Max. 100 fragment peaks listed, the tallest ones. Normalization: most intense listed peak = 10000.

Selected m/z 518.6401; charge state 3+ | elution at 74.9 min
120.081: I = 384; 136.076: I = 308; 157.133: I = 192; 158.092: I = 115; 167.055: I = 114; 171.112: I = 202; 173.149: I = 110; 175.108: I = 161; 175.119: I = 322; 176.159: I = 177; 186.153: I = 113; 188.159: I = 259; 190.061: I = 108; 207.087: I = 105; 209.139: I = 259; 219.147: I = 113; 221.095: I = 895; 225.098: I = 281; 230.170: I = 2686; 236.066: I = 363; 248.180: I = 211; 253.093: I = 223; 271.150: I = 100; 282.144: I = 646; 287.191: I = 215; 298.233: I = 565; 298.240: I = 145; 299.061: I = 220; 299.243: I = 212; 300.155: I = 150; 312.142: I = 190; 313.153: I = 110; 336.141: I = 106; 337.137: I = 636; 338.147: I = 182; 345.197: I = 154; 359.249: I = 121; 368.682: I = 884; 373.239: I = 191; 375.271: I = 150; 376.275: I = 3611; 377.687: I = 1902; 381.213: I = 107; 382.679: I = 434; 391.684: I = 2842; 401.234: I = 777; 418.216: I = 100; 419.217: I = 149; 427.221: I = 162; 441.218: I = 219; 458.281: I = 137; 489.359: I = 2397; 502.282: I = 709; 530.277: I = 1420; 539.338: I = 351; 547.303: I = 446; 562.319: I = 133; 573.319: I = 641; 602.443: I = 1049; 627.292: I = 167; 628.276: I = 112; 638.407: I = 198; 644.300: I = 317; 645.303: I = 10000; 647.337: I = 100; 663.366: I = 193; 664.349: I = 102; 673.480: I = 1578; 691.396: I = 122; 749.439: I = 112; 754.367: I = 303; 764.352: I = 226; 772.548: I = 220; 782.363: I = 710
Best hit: (+229.16)-GNEDHVAIIK(+229.16)
Match confidence: secure
Mods: a TMT 6/10/11-plex tag on the N-terminus and a TMT 6/10/11-plex tag on K10
Molecular formula: C63[13C]8H118N16[15N]2O20
Calculated mass: 1552.8979 Da
Mass error: +0.4 ppm
Neutral mass: 1552.898 Da
Assigned peaks: 376.275 -> y1, 489.359 -> y2, 602.443 -> y3, 673.480 -> y4, 772.548 -> y5, 287.191 -> b1, 401.234 -> b2, 530.277 -> b3, 645.303 -> b4, 782.363 -> b5, 391.684 -> b5++, 441.218 -> b6++, 359.249 -> y1-NH3, 627.292 -> b4-H2O, 628.276 -> b4-NH3, 764.352 -> b5-H2O, 382.679 -> b5-H2O++, 373.239 -> a2, 502.282 -> a3, 754.367 -> a5, 171.112 -> internal VA, 225.098 -> internal DH-CO, 253.093 -> internal DH, 230.170 -> intact tag

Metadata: Proteins were proteolysed with trypsin. Acquisition: HCD on Q Exactive.